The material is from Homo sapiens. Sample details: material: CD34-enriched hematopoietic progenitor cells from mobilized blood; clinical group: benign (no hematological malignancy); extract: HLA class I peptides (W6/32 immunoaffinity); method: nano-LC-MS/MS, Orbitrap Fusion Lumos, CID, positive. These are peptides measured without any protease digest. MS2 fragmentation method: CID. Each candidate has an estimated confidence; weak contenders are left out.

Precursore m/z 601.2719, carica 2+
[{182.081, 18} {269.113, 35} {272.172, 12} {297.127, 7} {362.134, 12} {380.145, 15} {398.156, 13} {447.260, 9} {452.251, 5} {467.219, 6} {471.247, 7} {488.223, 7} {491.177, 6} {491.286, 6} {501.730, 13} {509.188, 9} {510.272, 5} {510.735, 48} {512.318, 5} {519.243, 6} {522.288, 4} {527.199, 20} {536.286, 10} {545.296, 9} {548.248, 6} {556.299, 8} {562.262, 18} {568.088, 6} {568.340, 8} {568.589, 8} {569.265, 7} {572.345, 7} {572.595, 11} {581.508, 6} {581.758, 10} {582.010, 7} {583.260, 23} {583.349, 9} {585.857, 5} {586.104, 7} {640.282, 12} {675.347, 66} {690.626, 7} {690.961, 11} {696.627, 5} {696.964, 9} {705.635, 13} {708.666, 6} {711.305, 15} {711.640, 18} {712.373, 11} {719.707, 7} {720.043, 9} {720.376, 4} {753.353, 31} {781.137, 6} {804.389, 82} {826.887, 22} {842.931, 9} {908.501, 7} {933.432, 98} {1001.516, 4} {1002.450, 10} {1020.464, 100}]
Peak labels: y1 (182.081), y2 (269.113), y3 (398.156), y4 (527.199), y5 (640.282), b4 (562.262), b5 (675.347), b6 (804.389), b7 (933.432), b7(2+) (467.219), b8 (1020.464), b8(2+) (510.735), y3-H2O (380.145), y4-H2O (509.188), b8-H2O (1002.450), b8-H2O(2+) (501.730), internal EFEL (519.243)
Suggested sequence: REFELEESY
Match confidence: 0.99
Next best: none found
Chemical formula: C53H76N12O20; Protein match: FK506-binding protein 15 (FKBP15, Q5T1M5); Order not fixed by the main ion series: R1-E4